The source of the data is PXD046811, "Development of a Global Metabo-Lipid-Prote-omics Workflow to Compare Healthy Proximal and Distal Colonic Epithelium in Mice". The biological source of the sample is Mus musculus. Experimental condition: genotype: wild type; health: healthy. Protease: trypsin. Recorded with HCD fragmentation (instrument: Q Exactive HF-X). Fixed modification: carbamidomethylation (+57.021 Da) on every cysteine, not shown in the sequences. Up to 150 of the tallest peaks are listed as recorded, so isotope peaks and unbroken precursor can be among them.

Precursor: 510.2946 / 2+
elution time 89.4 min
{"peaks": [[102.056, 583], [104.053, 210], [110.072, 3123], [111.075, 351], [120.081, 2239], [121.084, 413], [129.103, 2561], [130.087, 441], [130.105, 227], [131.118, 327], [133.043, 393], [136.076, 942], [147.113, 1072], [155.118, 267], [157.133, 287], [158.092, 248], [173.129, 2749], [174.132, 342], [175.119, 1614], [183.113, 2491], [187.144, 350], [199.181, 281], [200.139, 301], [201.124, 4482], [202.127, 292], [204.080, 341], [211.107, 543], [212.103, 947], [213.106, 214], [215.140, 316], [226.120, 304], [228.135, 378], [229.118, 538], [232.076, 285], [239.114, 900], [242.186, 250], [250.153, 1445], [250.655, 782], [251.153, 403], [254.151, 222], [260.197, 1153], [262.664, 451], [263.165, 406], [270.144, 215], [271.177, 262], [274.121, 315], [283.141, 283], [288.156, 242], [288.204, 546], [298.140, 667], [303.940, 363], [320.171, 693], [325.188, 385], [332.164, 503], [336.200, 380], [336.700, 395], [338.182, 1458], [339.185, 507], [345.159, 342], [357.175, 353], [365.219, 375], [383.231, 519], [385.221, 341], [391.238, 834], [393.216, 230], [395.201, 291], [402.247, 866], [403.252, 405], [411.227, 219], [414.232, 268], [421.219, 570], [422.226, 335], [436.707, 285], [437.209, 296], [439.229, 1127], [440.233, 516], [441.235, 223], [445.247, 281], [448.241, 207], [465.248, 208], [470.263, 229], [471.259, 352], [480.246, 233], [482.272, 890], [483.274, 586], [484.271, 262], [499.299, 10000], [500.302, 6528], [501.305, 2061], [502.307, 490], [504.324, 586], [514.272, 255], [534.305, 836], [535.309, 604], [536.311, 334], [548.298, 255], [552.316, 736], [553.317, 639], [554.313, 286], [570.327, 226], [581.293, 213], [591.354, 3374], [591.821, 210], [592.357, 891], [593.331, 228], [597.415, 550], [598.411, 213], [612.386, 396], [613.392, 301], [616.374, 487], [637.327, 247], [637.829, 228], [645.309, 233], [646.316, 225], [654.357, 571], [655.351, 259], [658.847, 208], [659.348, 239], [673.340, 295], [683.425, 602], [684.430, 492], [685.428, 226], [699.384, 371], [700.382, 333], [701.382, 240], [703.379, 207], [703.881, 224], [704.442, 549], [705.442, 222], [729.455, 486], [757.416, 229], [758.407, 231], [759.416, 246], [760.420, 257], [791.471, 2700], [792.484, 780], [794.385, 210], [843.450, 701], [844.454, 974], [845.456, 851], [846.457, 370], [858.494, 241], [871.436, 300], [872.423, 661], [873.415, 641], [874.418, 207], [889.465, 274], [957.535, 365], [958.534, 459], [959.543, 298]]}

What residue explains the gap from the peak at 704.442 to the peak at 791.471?
The gap is 87.029, which matches serine (S), residue mass 87.032.

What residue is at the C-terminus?
Lysine, i.e. K.

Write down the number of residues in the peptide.
9 residues long.

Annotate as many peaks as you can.
a1 (102.056); immonium M (104.053); y1-H2O (129.103); y1-NH3 (130.087); y1-H2O iso1 (130.105); y1 (147.113); a2 (201.124); a2 iso1 (202.127); b2-H2O (211.107); b2 (229.118); y2-H2O (242.186); y2 (260.197); a3 (288.156); b3-H2O (298.140); internal SLM (332.164); y3 (391.238); b4-H2O (411.227); internal LSLM (445.247); y4 (504.324); y5 (591.354); y5 iso1 (592.357); y6 (704.442); y6 iso1 (705.442); y7 (791.471)

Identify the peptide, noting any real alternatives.
EVSLSLMLK, probability 99%

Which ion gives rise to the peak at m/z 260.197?
m/z 260.197 = y2; the last 2 residues (LK), charge 1+.

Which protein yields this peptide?
Protein-glutamine gamma-glutamyltransferase E (Tgm3, Q08189), residues 498 to 506.